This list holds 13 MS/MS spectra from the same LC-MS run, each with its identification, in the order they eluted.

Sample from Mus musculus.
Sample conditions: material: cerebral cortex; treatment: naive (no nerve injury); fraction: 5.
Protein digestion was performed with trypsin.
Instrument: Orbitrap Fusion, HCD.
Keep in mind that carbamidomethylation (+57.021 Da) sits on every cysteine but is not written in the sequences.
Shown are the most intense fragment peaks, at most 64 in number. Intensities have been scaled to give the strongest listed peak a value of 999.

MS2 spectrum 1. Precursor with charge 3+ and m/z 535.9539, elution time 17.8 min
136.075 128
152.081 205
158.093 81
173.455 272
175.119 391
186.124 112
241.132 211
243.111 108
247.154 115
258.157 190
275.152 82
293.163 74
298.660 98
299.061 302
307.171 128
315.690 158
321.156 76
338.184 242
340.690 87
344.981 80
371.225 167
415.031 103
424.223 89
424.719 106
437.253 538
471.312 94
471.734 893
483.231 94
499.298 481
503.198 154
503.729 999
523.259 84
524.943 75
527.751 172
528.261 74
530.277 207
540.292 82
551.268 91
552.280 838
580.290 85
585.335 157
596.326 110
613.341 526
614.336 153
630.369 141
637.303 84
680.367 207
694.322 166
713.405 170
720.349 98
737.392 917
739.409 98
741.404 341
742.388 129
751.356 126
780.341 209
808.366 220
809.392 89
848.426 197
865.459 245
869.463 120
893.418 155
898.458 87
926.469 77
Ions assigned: 737.392 y6; 552.280 y4; 437.253 y3; 613.341 b5; 499.298 b4; 175.119 y1; 741.404 b6; 865.459 y7; 338.184 y2; 241.132 b2-NH3; 530.277 precursor-NH3^3; 680.367 y5; 848.426 y7-NH3; 258.157 b2; 713.405 a6; 136.075 imm(Y); 307.171 b5^2; 869.463 b7; 186.124 b3^2; 596.326 b5-NH3; 243.111 int(QN); 424.719 y7-NH3^2; 298.660 b5-NH3^2; 424.223 y7-H2O^2; 340.690 y5^2; 158.093 y1-NH3; 926.469 b8; 321.156 y2-NH3
Suggested sequence: TRLQNQQGKDVYR, probability 0.99

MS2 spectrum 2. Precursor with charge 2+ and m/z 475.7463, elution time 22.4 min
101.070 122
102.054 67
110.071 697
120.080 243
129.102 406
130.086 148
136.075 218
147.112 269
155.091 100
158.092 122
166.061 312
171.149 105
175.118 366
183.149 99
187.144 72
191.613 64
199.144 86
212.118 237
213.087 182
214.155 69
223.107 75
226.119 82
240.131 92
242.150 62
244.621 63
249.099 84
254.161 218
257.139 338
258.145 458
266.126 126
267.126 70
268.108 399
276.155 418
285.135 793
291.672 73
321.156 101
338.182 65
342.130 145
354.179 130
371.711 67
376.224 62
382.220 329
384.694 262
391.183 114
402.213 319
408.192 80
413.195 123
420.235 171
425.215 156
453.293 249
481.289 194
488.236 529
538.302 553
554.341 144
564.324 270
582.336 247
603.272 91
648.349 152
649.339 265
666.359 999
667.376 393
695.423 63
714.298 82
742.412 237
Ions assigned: 666.359 y5; 285.135 b2; 110.071 imm(H); 538.302 y4; 175.118 y1; 257.139 a2; 402.213 y6^2; 649.339 y5-NH3; 120.080 imm(F); 136.075 imm(Y); 425.215 y3; 648.349 y5-H2O; 266.126 int(HQ); 413.195 b3; 101.070 imm(Q); 158.092 y1-NH3; 321.156 y2-NH3; 408.192 y3-NH3; 267.126 b2-H2O; 214.155 int(QL-CO); 338.182 y2; 242.150 int(QL)
Suggested sequence: FHQLSYR, probability 0.99
Likely interfering peptide: RPQVTLQDPDEK, 3+, precursor 475.92. Ions: 147.112 y1; 254.161 b2; 276.155 y2; 382.220 b3; 391.183 y3; 481.289 b4; 488.236 y4; 582.336 b5; 695.423 b6

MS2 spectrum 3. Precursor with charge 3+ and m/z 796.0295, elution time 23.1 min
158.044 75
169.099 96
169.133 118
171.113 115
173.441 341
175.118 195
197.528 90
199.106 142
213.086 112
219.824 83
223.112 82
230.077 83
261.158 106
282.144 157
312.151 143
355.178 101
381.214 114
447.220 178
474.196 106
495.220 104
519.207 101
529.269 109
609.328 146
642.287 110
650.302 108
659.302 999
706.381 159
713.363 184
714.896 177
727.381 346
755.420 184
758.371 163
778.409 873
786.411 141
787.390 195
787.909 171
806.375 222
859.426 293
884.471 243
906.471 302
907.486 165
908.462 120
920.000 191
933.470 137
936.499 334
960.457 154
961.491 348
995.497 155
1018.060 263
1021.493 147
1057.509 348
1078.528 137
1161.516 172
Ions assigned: 659.302 y6; 1057.509 y10; 859.426 y8; 447.220 y4; 758.371 y7; 960.457 y9; 529.269 y10^2; 261.158 y2; 474.196 b9^2; 230.077 b3
Suggested sequence: GGDM(ox)SEEKPVDPAPTTVPDGENK, probability 0.90

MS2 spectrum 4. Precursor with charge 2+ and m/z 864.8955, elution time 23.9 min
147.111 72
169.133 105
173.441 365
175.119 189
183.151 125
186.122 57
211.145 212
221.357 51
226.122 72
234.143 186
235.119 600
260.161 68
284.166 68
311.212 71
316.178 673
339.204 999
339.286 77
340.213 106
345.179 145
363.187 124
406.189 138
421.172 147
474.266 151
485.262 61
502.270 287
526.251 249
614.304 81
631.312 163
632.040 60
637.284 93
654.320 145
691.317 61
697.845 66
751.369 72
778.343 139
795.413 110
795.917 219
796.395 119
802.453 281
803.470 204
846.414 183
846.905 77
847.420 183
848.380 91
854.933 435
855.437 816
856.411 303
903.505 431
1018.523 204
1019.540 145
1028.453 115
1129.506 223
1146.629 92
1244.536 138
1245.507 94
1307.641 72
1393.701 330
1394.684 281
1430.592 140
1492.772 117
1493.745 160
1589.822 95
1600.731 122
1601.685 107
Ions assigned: 339.204 b4-NH3; 1129.506 y10; 175.119 y1; 847.420 b8-H2O 13C; 846.414 b8-H2O; 1430.592 y13; 778.343 y7; 406.189 y3; 1244.536 y11; 1600.731 y15; 1028.453 y9; 186.122 b2
Suggested sequence: KGLGEDTYSGVTDCAR, probability 0.99

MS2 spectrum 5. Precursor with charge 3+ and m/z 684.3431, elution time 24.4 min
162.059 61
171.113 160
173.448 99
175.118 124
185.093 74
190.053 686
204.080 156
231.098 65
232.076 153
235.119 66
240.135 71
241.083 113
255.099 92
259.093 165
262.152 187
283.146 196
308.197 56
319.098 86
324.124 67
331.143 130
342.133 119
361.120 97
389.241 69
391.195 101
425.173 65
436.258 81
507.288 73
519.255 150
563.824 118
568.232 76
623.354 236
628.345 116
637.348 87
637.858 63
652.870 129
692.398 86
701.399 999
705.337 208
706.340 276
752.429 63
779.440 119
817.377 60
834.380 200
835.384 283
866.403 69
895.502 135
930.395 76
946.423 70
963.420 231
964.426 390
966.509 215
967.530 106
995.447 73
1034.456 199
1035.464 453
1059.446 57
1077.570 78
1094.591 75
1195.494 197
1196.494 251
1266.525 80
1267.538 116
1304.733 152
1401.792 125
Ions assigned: 701.399 y13^2; 190.053 b1; 623.354 y5; 1304.733 y12; 895.502 y8; 652.870 y12^2; 1401.792 y13; 255.099 b2-CH4SO; 692.398 y13-H2O^2; 319.098 b2; 436.258 int(PPLQ); 1077.570 y10-NH3; 1094.591 y10; 389.241 y3; 162.059 a1; 308.197 int(PPL)
Suggested sequence: (ac)-M(ox)EETTPPLQAGSKPHLEK, probability 0.90
Likely interfering peptide: VACAEEWQESR, 2+, precursor 682.80. Ions: 171.113 b2; 175.118 y1; 262.152 y2; 331.143 b3; 391.195 y3; 519.255 y4; 705.337 y5; 834.380 y6; 963.420 y7; 1034.456 y8

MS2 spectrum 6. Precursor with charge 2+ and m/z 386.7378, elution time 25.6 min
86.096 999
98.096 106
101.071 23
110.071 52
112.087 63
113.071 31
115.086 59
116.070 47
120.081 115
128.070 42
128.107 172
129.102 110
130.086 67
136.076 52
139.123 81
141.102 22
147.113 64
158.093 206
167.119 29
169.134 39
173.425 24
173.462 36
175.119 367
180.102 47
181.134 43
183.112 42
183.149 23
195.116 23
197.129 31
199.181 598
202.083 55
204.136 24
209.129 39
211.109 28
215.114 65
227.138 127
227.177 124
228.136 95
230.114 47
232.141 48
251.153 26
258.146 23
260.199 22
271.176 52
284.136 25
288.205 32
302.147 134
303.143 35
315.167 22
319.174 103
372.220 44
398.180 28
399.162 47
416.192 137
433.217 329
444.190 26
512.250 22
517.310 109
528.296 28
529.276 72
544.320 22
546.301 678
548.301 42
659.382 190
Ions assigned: 86.096 imm(L/I); 546.301 y5; 199.181 a2; 175.119 y1; 433.217 y4; 158.093 y1-NH3; 659.382 y6; 416.192 y4-NH3; 302.147 y3-NH3; 227.177 b2; 319.174 y3; 228.136 int(LN); 529.276 y5-NH3; 215.114 y2-NH3; 112.087 imm(R-NH3); 202.083 int(NS); 232.141 y2; 528.296 y5-H2O; 315.167 int(LNS)
Suggested sequence: LLLNSGR, probability 0.99

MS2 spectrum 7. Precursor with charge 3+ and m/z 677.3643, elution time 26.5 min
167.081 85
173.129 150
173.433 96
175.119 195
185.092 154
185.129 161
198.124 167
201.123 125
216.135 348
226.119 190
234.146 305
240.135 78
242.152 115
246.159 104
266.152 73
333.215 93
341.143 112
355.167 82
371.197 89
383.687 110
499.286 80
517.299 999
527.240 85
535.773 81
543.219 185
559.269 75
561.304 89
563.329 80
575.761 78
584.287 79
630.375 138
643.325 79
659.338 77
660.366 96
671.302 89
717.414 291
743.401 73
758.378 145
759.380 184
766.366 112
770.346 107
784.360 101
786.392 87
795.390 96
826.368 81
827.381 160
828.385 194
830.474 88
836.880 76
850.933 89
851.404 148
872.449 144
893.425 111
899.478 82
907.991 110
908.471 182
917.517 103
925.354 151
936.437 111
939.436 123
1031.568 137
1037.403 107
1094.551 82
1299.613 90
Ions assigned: 517.299 y5; 216.135 b2; 234.146 y2; 717.414 y7; 198.124 b2-H2O; 630.375 y6; 1031.568 y10; 341.143 int(PQD); 907.991 y17^2; 333.215 y3; 671.302 int(PQDSDK); 850.933 y16-NH3^2; 899.478 y17-NH3^2; 499.286 y5-H2O
Suggested sequence: SKPQDSDKLNSLSIPSVSK, probability 0.90

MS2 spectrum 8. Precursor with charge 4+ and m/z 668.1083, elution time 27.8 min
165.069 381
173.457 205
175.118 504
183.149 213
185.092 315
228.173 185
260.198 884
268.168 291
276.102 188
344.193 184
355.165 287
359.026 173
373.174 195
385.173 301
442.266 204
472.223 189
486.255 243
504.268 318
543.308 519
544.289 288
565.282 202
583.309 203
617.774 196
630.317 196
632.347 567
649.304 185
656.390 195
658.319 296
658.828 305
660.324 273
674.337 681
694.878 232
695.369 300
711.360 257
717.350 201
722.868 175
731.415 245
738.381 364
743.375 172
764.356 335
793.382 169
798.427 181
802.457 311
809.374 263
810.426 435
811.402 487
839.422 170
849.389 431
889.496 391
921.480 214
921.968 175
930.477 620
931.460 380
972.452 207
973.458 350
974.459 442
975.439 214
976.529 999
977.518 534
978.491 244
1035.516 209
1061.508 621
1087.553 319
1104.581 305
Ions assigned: 976.529 y9; 260.198 y2; 930.477 y19^2; 977.518 b10-NH3; 889.496 y8; 738.381 y15^2; 1087.553 y10-NH3; 504.268 y4; 802.457 y7; 1104.581 y10; 385.173 int(PSAE); 268.168 b3; 544.289 y10-NH3^2; 486.255 y4-H2O; 694.878 y14^2; 921.480 y19-H2O^2; 442.266 int(DVKV); 583.309 b6; 373.174 int(KED); 921.968 y19-NH3^2
Suggested sequence: GPLTDVKVPSAESGGGLQSSAVKEDLK, probability 0.90

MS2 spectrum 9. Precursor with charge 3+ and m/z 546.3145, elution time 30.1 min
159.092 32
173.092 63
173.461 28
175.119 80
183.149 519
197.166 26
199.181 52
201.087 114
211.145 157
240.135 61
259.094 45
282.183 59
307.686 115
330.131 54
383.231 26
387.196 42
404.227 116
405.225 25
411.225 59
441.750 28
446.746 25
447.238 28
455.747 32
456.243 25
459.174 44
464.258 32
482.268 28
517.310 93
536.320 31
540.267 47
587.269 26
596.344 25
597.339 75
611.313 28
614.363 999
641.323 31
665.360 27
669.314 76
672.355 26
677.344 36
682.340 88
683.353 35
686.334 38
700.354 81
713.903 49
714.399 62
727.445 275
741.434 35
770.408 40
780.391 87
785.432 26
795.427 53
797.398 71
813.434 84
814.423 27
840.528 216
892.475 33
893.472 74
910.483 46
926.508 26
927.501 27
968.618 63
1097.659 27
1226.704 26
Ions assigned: 614.363 y5; 183.149 a2; 727.445 y6; 840.528 y7; 211.145 b2; 404.227 y3; 307.686 y5^2; 201.087 int(AE); 517.310 y4; 780.391 b7-NH3; 175.119 y1; 669.314 b6; 597.339 y5-NH3; 893.472 b8-NH3; 797.398 b7; 968.618 y8; 173.092 int(AE-CO); 714.399 y12^2 13C; 411.225 b4; 282.183 b3; 330.131 int(AEE); 713.903 y12^2; 540.267 b5; 910.483 b8; 259.094 int(EE); 459.174 int(AEEE); 387.196 y3-NH3; 892.475 b8-H2O; 455.747 b8^2; 447.238 b8-NH3^2; 1097.659 y9; 1226.704 y10; 383.231 a4; 446.746 b8-H2O^2; 596.344 y5-H2O
Suggested sequence: PIAEEEKLLPLTQR, probability 0.99

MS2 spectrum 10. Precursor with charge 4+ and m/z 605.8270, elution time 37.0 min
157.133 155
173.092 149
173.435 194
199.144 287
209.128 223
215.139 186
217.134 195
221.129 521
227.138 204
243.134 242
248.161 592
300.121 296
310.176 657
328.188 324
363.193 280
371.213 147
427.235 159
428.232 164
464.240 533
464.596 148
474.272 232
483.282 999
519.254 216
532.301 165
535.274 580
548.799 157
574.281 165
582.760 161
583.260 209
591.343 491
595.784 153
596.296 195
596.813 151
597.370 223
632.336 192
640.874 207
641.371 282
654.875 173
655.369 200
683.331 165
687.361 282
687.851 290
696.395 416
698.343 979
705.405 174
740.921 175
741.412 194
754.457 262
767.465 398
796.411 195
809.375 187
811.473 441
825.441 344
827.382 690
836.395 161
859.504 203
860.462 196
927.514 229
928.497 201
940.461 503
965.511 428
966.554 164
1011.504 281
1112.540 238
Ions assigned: 483.282 b10^2; 698.343 y6; 827.382 y7; 248.161 y2; 535.274 y5; 464.240 y4; 940.461 y8; 811.473 b8; 696.395 b14-H2O^2; 641.371 b6; 1011.504 y9; 363.193 y3; 754.457 b7; 243.134 int(LE); 1112.540 y10; 474.272 b10-H2O^2; 796.411 y15-H2O^2; 809.375 y7-H2O; 215.139 int(LE-CO); 740.921 b15^2; 705.405 b14^2; 654.875 b13^2; 173.092 y3-H2O^2
Suggested sequence: RKDGLALGPGPFVTALEYATDTK, probability 0.99

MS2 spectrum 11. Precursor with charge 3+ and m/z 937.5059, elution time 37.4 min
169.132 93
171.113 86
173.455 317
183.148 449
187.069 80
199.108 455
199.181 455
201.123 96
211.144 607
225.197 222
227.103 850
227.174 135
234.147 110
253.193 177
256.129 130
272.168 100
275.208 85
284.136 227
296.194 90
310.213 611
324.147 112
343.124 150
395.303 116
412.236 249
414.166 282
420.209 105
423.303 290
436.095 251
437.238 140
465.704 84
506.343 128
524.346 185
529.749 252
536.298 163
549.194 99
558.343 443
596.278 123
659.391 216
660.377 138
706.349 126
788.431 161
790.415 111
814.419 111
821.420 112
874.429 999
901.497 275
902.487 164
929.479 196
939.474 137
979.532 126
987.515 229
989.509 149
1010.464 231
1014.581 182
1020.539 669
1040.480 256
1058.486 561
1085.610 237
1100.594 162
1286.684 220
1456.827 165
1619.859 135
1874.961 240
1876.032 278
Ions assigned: 558.343 y4; 901.497 y7; 1085.610 y20-H2O^2; 659.391 y5; 929.479 y17-NH3^2; 1014.581 y8; 1456.827 y13; 788.431 y6; 1619.859 y14; 256.129 a3; 979.532 y18-H2O^2; 275.208 y2; 187.069 b2
Suggested sequence: GEPEPIVLTPGTYGLSNALLETPWKK, probability 0.90

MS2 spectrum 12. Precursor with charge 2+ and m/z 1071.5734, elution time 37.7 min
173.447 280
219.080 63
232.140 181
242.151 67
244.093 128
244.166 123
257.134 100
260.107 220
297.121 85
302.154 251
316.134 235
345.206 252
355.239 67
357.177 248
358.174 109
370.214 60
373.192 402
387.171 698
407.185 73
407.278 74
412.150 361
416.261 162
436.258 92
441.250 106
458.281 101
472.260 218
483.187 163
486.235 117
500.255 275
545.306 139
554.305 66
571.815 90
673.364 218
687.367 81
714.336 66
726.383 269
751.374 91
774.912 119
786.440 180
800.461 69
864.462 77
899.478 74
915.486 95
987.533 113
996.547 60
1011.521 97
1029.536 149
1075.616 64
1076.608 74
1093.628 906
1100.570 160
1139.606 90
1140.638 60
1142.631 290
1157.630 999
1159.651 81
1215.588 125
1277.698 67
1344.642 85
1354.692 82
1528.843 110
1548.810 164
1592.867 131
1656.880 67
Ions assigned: 1157.630 y10; 1093.628 y10-CH4SO; 373.192 b4; 302.154 b3; 751.374 y6; 1139.606 y10-H2O; 687.367 y6-CH4SO; 864.462 y7; 800.461 y7-CH4SO; 1656.880 y15
Suggested sequence: IGMAIPAM(ox)AIPPVIM(ox)NTLEK, probability 0.90

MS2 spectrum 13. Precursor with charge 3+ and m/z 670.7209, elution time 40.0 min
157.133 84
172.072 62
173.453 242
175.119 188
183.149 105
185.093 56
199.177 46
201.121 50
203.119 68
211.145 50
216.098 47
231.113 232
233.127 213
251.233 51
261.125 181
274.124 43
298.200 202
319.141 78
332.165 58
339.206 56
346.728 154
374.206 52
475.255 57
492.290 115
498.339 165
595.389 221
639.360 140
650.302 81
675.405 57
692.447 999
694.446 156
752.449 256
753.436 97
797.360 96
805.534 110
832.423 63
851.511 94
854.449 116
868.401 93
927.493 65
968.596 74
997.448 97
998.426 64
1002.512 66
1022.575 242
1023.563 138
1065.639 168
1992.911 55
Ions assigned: 692.447 y6; 595.389 y5; 298.200 y5^2; 175.119 y1; 1065.639 y9; 498.339 y4; 346.728 y6^2; 805.534 y7; 157.133 a2; 968.596 y8; 927.493 b9-H2O; 332.165 int(AM(ox)L); 475.255 int(M(ox)LLT); 374.206 int(PYL)
Suggested sequence: ALSQAM(ox)LLTPYLPPPLLR, probability 0.90